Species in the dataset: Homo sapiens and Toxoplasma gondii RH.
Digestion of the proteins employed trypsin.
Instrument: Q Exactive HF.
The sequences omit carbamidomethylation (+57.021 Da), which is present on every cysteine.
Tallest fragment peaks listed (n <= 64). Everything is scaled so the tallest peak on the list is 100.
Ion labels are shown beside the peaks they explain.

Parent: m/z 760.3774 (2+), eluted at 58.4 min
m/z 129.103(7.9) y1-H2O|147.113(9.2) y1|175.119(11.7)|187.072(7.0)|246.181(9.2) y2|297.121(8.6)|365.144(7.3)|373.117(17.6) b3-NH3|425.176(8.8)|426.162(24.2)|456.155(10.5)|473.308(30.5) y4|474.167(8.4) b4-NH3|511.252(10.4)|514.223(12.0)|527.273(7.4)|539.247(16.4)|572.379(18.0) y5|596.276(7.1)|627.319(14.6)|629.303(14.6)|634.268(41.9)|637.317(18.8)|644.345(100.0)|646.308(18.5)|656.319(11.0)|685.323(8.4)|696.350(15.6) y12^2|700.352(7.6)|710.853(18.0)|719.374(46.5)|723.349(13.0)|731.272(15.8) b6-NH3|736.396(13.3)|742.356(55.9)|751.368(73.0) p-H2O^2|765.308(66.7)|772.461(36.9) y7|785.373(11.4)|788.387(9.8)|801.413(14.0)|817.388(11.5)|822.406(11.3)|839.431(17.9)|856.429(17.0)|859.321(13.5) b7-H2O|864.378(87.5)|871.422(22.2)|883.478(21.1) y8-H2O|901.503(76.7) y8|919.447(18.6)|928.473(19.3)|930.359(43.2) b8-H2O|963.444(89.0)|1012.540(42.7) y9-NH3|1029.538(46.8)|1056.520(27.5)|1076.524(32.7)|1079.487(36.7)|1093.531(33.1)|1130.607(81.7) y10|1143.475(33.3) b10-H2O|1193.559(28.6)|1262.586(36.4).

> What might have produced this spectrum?
1. QNM(+15.99)TQEEAVNLVK 99%
Another precursor seems to contribute: QQGEIVVMGGDEEK, charge 2, m/z 759.86; its peaks: 634.268 = y6 | 765.308 = y7 | 864.378 = y8 | 963.444 = y9